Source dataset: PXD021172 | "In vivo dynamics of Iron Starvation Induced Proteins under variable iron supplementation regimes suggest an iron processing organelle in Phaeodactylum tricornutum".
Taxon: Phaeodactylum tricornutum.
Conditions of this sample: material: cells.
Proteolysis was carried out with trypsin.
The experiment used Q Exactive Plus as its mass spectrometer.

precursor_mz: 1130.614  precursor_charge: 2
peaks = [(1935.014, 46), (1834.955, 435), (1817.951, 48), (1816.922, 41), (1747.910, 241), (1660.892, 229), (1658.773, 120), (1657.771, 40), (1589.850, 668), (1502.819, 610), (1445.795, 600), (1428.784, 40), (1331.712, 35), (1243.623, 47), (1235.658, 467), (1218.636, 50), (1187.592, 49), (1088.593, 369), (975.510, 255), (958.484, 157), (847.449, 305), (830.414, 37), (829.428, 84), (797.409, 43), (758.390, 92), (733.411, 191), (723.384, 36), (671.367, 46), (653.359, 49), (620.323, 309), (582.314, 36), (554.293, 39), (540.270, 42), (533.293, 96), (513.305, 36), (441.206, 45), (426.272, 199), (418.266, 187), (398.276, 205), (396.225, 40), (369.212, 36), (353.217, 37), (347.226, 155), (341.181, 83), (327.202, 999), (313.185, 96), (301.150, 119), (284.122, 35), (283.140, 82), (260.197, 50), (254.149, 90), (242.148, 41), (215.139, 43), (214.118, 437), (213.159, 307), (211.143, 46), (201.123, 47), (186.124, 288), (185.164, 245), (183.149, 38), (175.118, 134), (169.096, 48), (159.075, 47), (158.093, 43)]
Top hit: IVNVSSASGPIFLQNLSDASLK (very high, 99%)
Modifications: none | Molecular formula: C100H166N26O33 | Monoisotopic mass: 2259.2111 Da | Bond coverage: 18 of 21 | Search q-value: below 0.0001 | Species: Phaeodactylum tricornutum | Observed mass: 2259.213 Da
Assigned peaks: 159.075 internal SA | 183.149 internal PI-CO | 185.164 a2 | 186.124 internal VN-CO | 201.123 internal LS | 211.143 internal PI | 213.159 b2 | 214.118 internal VN | 242.148 internal LQ | 260.197 y2 | 283.140 internal NVS-H2O | 301.150 internal NVS | 313.185 internal VNV | 327.202 b3 | 347.226 y3 | 398.276 a4 | 418.266 y4 | 426.272 b4 | 513.305 b5 | 533.293 y5 | 620.323 y6 | 653.359 b7-H2O | 671.367 b7 | 733.411 y7 | 797.409 b9-H2O | 830.414 y8-NH3 | 847.449 y8 | 958.484 y9-NH3 | 975.510 y9 | 1088.593 y10 | 1218.636 y11-NH3 | 1235.658 y11 | 1331.712 y12-NH3 | 1428.784 y13-NH3 | 1445.795 y13 | 1502.819 y14 | 1589.850 y15 | 1660.892 y16 | 1747.910 y17 | 1816.922 y18-H2O | 1834.955 y18